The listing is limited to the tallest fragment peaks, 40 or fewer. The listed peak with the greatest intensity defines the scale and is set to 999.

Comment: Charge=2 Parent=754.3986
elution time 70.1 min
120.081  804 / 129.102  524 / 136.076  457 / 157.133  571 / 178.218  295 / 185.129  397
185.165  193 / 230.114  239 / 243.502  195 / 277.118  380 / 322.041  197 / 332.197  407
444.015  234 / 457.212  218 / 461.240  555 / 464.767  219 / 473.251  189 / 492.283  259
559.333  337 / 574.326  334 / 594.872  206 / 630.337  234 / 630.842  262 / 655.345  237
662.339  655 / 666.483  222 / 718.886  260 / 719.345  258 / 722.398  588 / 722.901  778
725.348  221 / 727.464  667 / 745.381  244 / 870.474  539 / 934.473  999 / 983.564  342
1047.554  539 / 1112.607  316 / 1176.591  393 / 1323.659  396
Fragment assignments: 120.081 [imm(F)]; 129.102 [y1-H2O]; 136.076 [imm(Y)]; 157.133 [a2]; 185.129 [b2]; 277.118 [int FE]; 332.197 [b3]; 457.212 [y3]; 461.240 [b4]; 492.283 [y4-CH4SO]; 574.326 [b5]; 630.337 [y10-CH4SO(2+)]; 630.842 [y10-CH4SO(2+) isotope]; 655.345 [y5-CH4SO]; 662.339 [y10(2+)]; 718.886 [y11(2+)]; 719.345 [y5]; 722.398 [prec-CH4SO(2+)]; 722.901 [prec-CH4SO(2+) isotope]; 870.474 [y7-CH4SO]; 934.473 [y7]; 983.564 [y8-CH4SO]; 1047.554 [y8]; 1112.607 [y9-CH4SO]; 1176.591 [y9]; 1323.659 [y10]
Top hit: ALFEISKYVM[Oxidation]YK [almost certain, 99%]
PTMs: oxidation on M10
Error: +2.3 ppm
Bond coverage: 7 of 11
Protein: Caveolin-2 (CAV2, P51636)
Protein's organism: Homo sapiens
Precursor neutral mass: 1506.783 Da

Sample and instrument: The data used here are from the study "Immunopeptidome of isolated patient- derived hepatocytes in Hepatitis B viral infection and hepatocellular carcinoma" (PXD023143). Derived from Homo sapiens. Experimental condition: extract: HLA-I bound peptides (immunoprecipitation). Enzyme field: none; sample not digested. Spectra were acquired by HCD fragmentation; the instrument was Orbitrap Fusion Lumos.